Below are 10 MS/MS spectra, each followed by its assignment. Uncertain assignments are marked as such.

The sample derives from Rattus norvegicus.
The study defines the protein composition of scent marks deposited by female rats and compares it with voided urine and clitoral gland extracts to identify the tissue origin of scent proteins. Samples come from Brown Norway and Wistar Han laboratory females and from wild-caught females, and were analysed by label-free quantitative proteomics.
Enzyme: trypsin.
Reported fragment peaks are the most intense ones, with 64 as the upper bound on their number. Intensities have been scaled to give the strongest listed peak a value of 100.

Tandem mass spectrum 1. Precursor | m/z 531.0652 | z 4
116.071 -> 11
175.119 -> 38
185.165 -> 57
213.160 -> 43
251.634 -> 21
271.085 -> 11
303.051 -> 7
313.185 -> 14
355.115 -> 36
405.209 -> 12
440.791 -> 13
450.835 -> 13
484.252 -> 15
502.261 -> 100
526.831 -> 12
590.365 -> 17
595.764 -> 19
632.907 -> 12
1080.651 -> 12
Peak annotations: 175.119 [y1 +R] | 405.209 [y3 +TE] | 502.261 [y4 +P] | 251.634 [y4++] | 213.160 [b2 +VL] | 590.365 [b11++] | 484.252 [y4-H2O] | 185.165 [a2]
Best hit: VLLSSLKRPANILVDPTER
Certainty: good, 90%
Protein match: Pro-epidermal growth factor (Egf, P07522)
Species: Rattus norvegicus

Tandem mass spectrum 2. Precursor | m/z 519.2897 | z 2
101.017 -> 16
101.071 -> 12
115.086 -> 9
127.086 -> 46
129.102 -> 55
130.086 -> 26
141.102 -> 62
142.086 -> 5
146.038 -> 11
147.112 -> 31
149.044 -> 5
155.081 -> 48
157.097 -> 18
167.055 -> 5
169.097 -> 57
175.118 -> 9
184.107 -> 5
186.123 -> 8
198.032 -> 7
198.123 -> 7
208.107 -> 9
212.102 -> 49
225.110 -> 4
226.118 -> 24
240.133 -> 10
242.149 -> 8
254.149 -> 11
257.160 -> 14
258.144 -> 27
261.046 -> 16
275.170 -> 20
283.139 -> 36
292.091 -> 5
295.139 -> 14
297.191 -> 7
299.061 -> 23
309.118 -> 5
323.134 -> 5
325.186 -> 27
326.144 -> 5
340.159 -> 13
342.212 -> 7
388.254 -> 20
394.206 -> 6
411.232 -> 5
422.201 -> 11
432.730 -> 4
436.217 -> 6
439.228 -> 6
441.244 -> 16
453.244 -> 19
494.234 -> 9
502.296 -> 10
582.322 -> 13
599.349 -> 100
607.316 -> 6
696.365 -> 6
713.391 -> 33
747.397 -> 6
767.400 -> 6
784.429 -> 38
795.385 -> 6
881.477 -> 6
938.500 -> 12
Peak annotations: 147.112 [y1 +K] | 275.170 [y2 +Q] | 388.254 [y3 +L] | 502.296 [y4 +N] | 599.349 [y5 +P] | 713.391 [y6 +N] | 784.429 [y7 +A] | 881.477 [y8 +P] | 441.244 [y8++] | 938.500 [y9 +G] | 157.097 [b2 +VG] | 254.149 [b3 +P] | 325.186 [b4 +A] | 439.228 [b5 +N] | 130.086 [y1-NH3] | 257.160 [y2-H2O] | 258.144 [y2-NH3] | 582.322 [y5-NH3] | 696.365 [y6-NH3] | 767.400 [y7-NH3] | 432.730 [y8-NH3++] | 422.201 [b5-NH3] | 129.102 [a2] | 297.191 [a4] | 411.232 [a5] | 127.086 [int GP-CO] | 141.102 [int PA-CO] | 155.081 [int GP] | 169.097 [int PA] | 184.107 [int NP-CO] | 212.102 [int NP] | 226.118 [int GPA] | 242.149 [int LQ] | 283.139 [int PAN] | 326.144 [int NPN] | 340.159 [int GPAN] | 453.244 [int PNLQ] | 494.234 [int PANPN] | 607.316 [int PANPNL] | 101.071 [imm. Q]
Best hit: VGPANPNLQK
Certainty: firm, 99%
Protein match: Carbonic anhydrase 1 (Ca1, B0BNN3)
Species: Rattus norvegicus

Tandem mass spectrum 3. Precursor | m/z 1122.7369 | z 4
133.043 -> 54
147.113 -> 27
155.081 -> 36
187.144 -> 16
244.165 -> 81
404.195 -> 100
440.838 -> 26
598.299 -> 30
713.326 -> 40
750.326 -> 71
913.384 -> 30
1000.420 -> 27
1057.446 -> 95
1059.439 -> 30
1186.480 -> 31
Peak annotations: 147.113 [y1 +K] | 244.165 [y2 +P] | 404.195 [y3 +C[Carbamidomethyl]] | 750.326 [y6 +SC[Carbamidomethyl]V] | 913.384 [y7 +Y] | 1000.420 [y8 +S] | 1057.446 [y9 +G] | 1186.480 [y10 +E] | 187.144 [a2] | 155.081 [int PG] | 598.299 [int PGLGC[Carbamidomethyl]I] | 133.043 [imm. C(cam)]
Best hit: LTPGLGC[Carbamidomethyl]IDVNEC[Carbamidomethyl]TEQGLSNC[Carbamidomethyl]HSLATC[Carbamidomethyl]VNTEGSYSC[Carbamidomethyl]VC[Carbamidomethyl]PK
Certainty: tentative, 60%
Other contenders: another sequence or form [tentative, 40%]

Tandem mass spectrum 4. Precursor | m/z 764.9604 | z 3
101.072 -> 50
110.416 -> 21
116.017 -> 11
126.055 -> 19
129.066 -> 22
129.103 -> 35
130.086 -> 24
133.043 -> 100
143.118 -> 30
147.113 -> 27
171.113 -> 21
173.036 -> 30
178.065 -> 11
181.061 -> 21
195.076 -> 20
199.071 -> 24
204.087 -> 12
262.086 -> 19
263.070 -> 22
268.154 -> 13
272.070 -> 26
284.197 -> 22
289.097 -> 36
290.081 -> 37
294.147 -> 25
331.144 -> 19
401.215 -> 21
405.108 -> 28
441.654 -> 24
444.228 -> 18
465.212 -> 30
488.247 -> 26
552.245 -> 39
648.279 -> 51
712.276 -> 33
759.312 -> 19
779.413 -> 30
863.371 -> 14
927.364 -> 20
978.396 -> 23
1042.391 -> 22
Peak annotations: 147.113 [y1 +K] | 294.147 [y2 +M[Oxidation]] | 465.212 [y4 +GN] | 552.245 [y5 +S] | 712.276 [y6 +C[Carbamidomethyl]] | 927.364 [y8 +SQ] | 1042.391 [y9 +D] | 171.113 [b2 +LG] | 284.197 [b3 +L] | 444.228 [b4 +C[Carbamidomethyl]] | 129.103 [y1-H2O] | 130.086 [y1-NH3] | 401.215 [y4-CH4SO] | 488.247 [y5-CH4SO] | 648.279 [y6-CH4SO] | 863.371 [y8-CH4SO] | 978.396 [y9-CH4SO] | 143.118 [a2] | 331.144 [int GLC[Carbamidomethyl]] | 405.108 [int C[Carbamidomethyl]ED] | 101.072 [imm. Q] | 133.043 [imm. C(cam)]
Best hit: LGLC[Carbamidomethyl]EDQC[Carbamidomethyl]QM[Oxidation]DSQC[Carbamidomethyl]SGNM[Oxidation]K
Certainty: firm, 99%
Protein match: WAP four-disulfide core domain protein 2 (Wfdc2, Q8CHN3)
Species: Rattus norvegicus

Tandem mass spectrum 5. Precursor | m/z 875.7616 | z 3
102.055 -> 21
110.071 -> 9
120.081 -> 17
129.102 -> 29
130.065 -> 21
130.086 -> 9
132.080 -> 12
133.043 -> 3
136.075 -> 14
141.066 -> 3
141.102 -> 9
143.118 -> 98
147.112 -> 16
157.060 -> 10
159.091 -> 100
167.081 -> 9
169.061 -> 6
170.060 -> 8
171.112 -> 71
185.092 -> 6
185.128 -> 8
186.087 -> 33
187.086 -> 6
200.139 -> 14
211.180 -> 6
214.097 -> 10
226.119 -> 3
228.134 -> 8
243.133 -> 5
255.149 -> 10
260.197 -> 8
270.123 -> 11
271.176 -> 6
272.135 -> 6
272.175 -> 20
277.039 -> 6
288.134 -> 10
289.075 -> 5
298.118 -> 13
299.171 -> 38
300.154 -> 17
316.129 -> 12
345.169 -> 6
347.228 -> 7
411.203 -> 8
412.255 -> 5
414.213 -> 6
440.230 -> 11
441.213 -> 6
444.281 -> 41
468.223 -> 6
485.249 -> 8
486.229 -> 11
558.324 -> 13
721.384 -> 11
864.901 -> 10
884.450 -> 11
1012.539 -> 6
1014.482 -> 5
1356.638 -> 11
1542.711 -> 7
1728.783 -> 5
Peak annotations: 147.112 [y1 +K] | 260.197 [y2 +L] | 347.228 [y3 +S] | 444.281 [y4 +P] | 558.324 [y5 +N] | 721.384 [y6 +Y] | 884.450 [y7 +Y] | 1012.539 [y8 +K] | 1356.638 [y11 +NDD] | 1542.711 [y12 +W] | 1728.783 [y13 +W] | 864.901 [y13++] | 171.112 [b2 +GL] | 300.154 [b3 +E] | 486.229 [b4 +W] | 129.102 [y1-H2O] | 130.086 [y1-NH3] | 468.223 [b4-H2O] | 143.118 [a2] | 167.081 [int PS-H2O] | 185.092 [int PS] | 185.128 [int LA] | 186.087 [int AN] | 200.139 [int NI-CO] | 228.134 [int NI] | 243.133 [int LE] | 288.134 [int EW-CO] | 298.118 [int EW-H2O] | 299.171 [int LAN] | 316.129 [int EW] | 412.255 [int LANI] | 414.213 [int NIW] | 485.249 [int WLAN] | 102.055 [imm. E] | 136.075 [imm. Y] | 159.091 [imm. W]
Best hit: GLEWLANIWWNDDKYYNPSLK
Certainty: firm, 99%

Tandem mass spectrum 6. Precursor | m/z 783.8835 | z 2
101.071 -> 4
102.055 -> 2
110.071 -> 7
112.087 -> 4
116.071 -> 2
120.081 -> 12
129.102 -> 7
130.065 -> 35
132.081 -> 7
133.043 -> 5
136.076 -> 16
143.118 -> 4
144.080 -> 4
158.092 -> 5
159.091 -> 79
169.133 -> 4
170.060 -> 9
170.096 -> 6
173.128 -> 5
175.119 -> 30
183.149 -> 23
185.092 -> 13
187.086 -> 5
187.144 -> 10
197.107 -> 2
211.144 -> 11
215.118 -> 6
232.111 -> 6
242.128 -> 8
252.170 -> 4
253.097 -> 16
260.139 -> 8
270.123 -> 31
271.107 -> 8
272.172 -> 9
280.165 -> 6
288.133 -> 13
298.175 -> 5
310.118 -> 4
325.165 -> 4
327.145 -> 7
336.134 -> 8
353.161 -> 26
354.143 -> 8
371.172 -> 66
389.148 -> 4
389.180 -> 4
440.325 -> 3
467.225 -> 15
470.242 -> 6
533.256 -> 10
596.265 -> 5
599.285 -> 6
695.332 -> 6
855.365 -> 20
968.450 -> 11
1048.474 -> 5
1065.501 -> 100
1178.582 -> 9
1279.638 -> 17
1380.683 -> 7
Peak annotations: 175.119 [y1 +R] | 467.225 [y3 +YE] | 596.265 [y4 +E] | 695.332 [y5 +V] | 855.365 [y6 +C[Carbamidomethyl]] | 968.450 [y7 +I] | 1065.501 [y8 +P] | 533.256 [y8++] | 1178.582 [y9 +L] | 1279.638 [y10 +T] | 1380.683 [y11 +T] | 288.133 [b2 +WT] | 389.180 [b3 +T] | 158.092 [y1-NH3] | 1048.474 [y8-NH3] | 270.123 [b2-H2O] | 371.172 [b3-H2O] | 260.139 [a2] | 183.149 [int LP-CO] | 211.144 [int LP] | 389.148 [int C[Carbamidomethyl]VE] | 470.242 [int PIC[Carbamidomethyl]V] | 599.285 [int PIC[Carbamidomethyl]VE] | 102.055 [imm. E] | 112.087 [imm. R-NH3] | 133.043 [imm. C(cam)] | 136.076 [imm. Y] | 159.091 [imm. W]
Best hit: WTTLPIC[Carbamidomethyl]VEYER
Certainty: firm, 99%
Protein match: Complement factor H (Cfh, Q91YB6)
Species: Rattus norvegicus

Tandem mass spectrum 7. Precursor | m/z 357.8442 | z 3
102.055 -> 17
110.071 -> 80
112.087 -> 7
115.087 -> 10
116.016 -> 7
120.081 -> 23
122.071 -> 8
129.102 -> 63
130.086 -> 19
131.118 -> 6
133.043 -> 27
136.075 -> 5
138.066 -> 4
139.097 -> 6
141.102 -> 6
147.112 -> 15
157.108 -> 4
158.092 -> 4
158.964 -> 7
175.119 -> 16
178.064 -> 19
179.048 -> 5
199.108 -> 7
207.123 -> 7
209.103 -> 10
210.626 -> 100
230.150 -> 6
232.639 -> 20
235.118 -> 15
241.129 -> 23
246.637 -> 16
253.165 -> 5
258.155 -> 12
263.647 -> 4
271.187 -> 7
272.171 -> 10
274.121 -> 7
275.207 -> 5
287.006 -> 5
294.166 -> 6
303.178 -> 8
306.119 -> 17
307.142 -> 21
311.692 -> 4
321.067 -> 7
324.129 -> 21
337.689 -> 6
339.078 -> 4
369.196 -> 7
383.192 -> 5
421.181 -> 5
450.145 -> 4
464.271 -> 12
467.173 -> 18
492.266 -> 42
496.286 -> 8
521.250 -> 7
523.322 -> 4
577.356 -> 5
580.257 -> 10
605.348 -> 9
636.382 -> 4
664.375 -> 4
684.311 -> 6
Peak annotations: 147.112 [y1 +K] | 307.142 [y2 +C[Carbamidomethyl]] | 467.173 [y3 +C[Carbamidomethyl]] | 580.257 [y4 +L] | 258.155 [b2 +TR] | 492.266 [b4 +PH] | 246.637 [b4++] | 605.348 [b5 +L] | 303.178 [b5++] | 383.192 [b6++ +C[Carbamidomethyl]] | 129.102 [y1-H2O] | 130.086 [y1-NH3] | 450.145 [y3-NH3] | 241.129 [b2-NH3] | 464.271 [a4] | 577.356 [a5] | 110.071 [imm. H] | 112.087 [imm. R-NH3] | 133.043 [imm. C(cam)]
Best hit: TRPHLC[Carbamidomethyl]C[Carbamidomethyl]K
Certainty: firm, 99%
Protein match: Extracellular matrix protein 1 (Ecm1, Q62894)
Species: Rattus norvegicus

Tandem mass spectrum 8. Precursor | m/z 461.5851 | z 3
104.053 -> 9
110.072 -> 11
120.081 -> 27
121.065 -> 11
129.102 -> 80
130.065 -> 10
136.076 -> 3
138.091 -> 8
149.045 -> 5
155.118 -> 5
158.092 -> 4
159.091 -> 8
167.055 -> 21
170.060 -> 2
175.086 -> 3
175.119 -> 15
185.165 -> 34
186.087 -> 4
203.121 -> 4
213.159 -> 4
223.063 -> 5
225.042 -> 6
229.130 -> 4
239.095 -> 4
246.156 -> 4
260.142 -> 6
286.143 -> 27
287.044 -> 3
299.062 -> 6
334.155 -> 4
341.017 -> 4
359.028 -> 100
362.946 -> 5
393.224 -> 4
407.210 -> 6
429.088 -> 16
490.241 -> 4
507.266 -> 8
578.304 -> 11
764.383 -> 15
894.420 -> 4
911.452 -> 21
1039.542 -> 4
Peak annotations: 175.119 [y1 +R] | 246.156 [y2 +A] | 393.224 [y3 +F] | 507.266 [y4 +N] | 578.304 [y5 +A] | 764.383 [y6 +W] | 911.452 [y7 +F] | 1039.542 [y8 +K] | 213.159 [b2 +LV] | 158.092 [y1-NH3] | 229.130 [y2-NH3] | 490.241 [y4-NH3] | 894.420 [y7-NH3] | 185.165 [a2] | 407.210 [int MKF] | 104.053 [imm. M] | 120.081 [imm. F] | 159.091 [imm. W]
Best hit: LVMKFWANFAR
Certainty: firm, 99%

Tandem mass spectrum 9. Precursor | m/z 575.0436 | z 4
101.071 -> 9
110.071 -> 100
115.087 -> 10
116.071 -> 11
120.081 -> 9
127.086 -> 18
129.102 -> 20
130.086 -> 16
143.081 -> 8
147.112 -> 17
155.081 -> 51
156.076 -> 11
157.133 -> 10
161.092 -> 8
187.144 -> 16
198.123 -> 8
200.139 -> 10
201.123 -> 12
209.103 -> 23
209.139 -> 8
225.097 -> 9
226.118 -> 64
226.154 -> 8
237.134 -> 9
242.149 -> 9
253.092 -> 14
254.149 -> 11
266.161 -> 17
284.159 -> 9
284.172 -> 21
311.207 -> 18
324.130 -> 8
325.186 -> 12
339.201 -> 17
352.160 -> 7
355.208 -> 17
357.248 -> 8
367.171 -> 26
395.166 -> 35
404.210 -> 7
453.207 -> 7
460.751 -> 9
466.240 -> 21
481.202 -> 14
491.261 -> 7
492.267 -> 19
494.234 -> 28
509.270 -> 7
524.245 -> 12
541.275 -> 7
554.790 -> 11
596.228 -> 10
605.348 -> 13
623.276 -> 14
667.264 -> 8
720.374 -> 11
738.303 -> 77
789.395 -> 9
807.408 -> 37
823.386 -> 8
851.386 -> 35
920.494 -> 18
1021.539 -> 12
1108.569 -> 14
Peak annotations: 147.112 [y1 +K] | 284.172 [y2 +H] | 355.208 [y3 +A] | 492.267 [y4 +H] | 605.348 [y5 +L] | 720.374 [y6 +D] | 807.408 [y7 +S] | 404.210 [y7++] | 920.494 [y8 +L] | 460.751 [y8++] | 1021.539 [y9 +T] | 1108.569 [y10 +S] | 554.790 [y10++] | 143.081 [b2 +AA] | 395.166 [b4 +DH] | 494.234 [b5 +V] | 623.276 [b6 +E] | 738.303 [b7 +D] | 851.386 [b8 +L] | 789.395 [b16++] | 129.102 [y1-H2O] | 130.086 [y1-NH3] | 266.161 [y2-H2O] | 115.087 [a2] | 367.171 [a4] | 466.240 [a5] | 823.386 [a8] | 127.086 [int PG-CO] | 155.081 [int PG] | 201.123 [int LS] | 209.103 [int HA] | 209.139 [int HV-CO] | 225.097 [int DH-CO] | 226.118 [int PGA] | 237.134 [int HV] | 242.149 [int GAL] | 253.092 [int DH] | 324.130 [int ADH] | 339.201 [int LPGA] | 352.160 [int DHV] | 453.207 [int SDLH] | 481.202 [int DHVE] | 110.071 [imm. H]
Best hit: AADHVEDLPGALSTLSDLHAHK
Certainty: firm, 99%

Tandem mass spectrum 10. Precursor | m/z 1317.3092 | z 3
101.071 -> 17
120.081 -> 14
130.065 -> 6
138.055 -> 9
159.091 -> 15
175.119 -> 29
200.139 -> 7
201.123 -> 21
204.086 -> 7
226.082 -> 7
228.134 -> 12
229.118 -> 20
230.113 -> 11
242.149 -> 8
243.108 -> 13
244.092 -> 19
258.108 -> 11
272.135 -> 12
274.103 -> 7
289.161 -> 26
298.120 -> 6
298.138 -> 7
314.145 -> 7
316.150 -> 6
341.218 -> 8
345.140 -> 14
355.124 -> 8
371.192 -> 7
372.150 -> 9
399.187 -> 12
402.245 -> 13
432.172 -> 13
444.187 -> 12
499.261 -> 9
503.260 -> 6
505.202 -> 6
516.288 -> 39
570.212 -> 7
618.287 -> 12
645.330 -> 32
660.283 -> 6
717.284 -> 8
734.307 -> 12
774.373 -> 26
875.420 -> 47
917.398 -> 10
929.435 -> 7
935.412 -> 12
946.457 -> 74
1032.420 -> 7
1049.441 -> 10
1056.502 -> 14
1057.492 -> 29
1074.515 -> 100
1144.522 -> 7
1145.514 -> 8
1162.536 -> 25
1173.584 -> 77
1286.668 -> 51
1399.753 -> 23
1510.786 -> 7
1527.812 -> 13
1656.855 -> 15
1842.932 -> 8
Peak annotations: 175.119 [y1 +R] | 289.161 [y2 +N] | 402.245 [y3 +L] | 516.288 [y4 +N] | 645.330 [y5 +E] | 774.373 [y6 +E] | 875.420 [y7 +T] | 946.457 [y8 +A] | 1074.515 [y9 +Q] | 1173.584 [y10 +V] | 1286.668 [y11 +L] | 1399.753 [y12 +L] | 1527.812 [y13 +Q] | 1656.855 [y14 +E] | 1842.932 [y15 +W] | 229.118 [b2 +DL] | 316.150 [b3 +S] | 660.283 [b6 +TQD] | 935.412 [b8 +QF] | 1162.536 [b10 +NI] | 272.135 [y2-NH3] | 499.261 [y4-NH3] | 929.435 [y8-NH3] | 1056.502 [y9-H2O] | 1057.492 [y9-NH3] | 1510.786 [y13-NH3] | 298.138 [b3-H2O] | 399.187 [b4-H2O] | 917.398 [b8-H2O] | 1032.420 [b9-NH3] | 1144.522 [b10-H2O] | 1145.514 [b10-NH3] | 201.123 [a2] | 200.139 [int NI-CO] | 228.134 [int NI] | 230.113 [int TQ] | 242.149 [int QL] | 243.108 [int NQ] | 244.092 [int QD] | 258.108 [int EQ] | 274.103 [int SGE] | 314.145 [int ANQ] | 341.218 [int NII] | 345.140 [int TQD] | 371.192 [int EQL] | 372.150 [int QDQ] | 432.172 [int STQD] | 444.187 [int QWE] | 503.260 [int QFNI] | 505.202 [int DQFN] | 101.071 [imm. Q] | 120.081 [imm. F] | 159.091 [imm. W]
Best hit: DLSTQDQFNIIVFSGEANQWEQLLVQATEENLNR
Certainty: firm, 99%
Protein match: Inter alpha-trypsin inhibitor, heavy chain 4 (Itih4, F7EYF5)
Species: Rattus norvegicus